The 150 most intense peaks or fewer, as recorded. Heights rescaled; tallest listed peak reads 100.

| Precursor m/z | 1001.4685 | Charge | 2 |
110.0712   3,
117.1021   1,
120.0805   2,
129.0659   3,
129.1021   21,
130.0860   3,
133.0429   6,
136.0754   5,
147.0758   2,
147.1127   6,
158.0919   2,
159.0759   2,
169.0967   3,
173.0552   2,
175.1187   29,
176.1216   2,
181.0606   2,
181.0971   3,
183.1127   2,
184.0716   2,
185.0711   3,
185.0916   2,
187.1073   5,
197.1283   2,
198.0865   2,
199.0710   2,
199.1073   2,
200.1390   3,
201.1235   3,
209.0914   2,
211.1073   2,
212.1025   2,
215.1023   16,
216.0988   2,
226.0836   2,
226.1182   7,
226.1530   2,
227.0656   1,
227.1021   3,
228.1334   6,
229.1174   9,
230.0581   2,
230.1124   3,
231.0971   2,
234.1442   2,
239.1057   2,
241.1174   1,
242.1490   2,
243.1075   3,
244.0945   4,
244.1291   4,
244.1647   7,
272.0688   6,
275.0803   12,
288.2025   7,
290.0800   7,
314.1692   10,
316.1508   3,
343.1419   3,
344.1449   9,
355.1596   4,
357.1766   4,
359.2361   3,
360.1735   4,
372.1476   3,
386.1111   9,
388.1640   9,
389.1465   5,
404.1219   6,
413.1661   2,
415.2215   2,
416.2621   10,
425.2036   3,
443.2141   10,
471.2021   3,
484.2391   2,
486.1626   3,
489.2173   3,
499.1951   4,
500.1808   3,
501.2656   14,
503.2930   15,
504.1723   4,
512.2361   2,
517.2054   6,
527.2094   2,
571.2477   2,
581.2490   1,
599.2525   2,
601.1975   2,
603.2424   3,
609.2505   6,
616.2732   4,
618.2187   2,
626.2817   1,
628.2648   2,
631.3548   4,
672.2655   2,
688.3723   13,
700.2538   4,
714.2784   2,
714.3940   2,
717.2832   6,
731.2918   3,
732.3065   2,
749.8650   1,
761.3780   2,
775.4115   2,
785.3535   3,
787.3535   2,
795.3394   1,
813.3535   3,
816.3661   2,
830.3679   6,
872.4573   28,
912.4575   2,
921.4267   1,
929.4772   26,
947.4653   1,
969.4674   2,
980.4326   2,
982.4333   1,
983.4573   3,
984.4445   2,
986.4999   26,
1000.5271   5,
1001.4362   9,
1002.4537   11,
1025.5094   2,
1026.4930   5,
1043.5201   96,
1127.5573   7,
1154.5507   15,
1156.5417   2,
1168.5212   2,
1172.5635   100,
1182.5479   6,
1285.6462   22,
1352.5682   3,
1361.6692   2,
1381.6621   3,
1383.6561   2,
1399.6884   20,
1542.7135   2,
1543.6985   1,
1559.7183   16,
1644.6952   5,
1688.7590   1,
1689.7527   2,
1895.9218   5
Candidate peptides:
#1 VDVEC[Carbamidomethyl]NIEGGGPSGQSGAIR (0.99)
Modified residues: carbamidomethylation on C5
Formula: C80H132N26O32S
Calculated monoisotopic mass: 2000.9222 Da
Precursor mass error: +0.1 ppm
Share of listed intensity explained: 69%
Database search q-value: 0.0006
What each peak is:
175.1187,y1
288.2025,y2
359.2361,y3
416.2621,y4
503.2930,y5
631.3548,y6
688.3723,y7
775.4115,y8
872.4573,y9
929.4772,y10
986.4999,y11
1043.5201,y12
1172.5635,y13
1285.6462,y14
1399.6884,y15
1559.7183,y16
1688.7590,y17
215.1023,b2
314.1692,b3
443.2141,b4
603.2424,b5
717.2832,b6
830.3679,b7
158.0919,y1-NH3
912.4575,y10-NH3
969.4674,y11-NH3
1025.5094,y12-H2O
1026.4930,y12-NH3
1154.5507,y13-H2O
425.2036,b4-H2O
700.2538,b6-NH3
187.1073,a2
129.0659,int(GA)
185.0916,int(PS)
198.0865,int(QS-H2O)
200.1390,int(NI-CO)
201.1235,int(VE-CO)
211.1073,int(VE-H2O)
212.1025,int(GGP)
216.0988,int(QS)
226.0836,int(EGG-H2O)
228.1334,int(NI)
229.1174,int(VE)
242.1490,int(GAI)
244.0945,int(EGG)
272.0688,int(EC[Carbamidomethyl]-H2O)
275.0803,int(C[Carbamidomethyl]N)
290.0800,int(EC[Carbamidomethyl])
344.1449,int(DVE)
357.1766,int(NIE)
386.1111,int(EC[Carbamidomethyl]N-H2O)
388.1640,int(C[Carbamidomethyl]NI)
389.1465,int(VEC[Carbamidomethyl])
404.1219,int(EC[Carbamidomethyl]N)
504.1723,int(DVEC[Carbamidomethyl])
517.2054,int(EC[Carbamidomethyl]NI)
133.0429,imm(C(cam))
176.1216,y1 13C
1689.7527,y17 13C

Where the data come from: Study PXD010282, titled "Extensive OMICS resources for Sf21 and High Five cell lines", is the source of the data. Species in the dataset: Spodoptera frugiperda and Trichoplusia ni. Conditions of this sample: strain: Sf21; material: cells; extract: tryptic peptides, high pH reversed-phase prefractionated; method: MaxQuant Andromeda peak list, HCD FTMS. For digestion, trypsin was used. Multiply charged fragments may be listed at their singly charged m/z, since the data were charge-deconvoluted.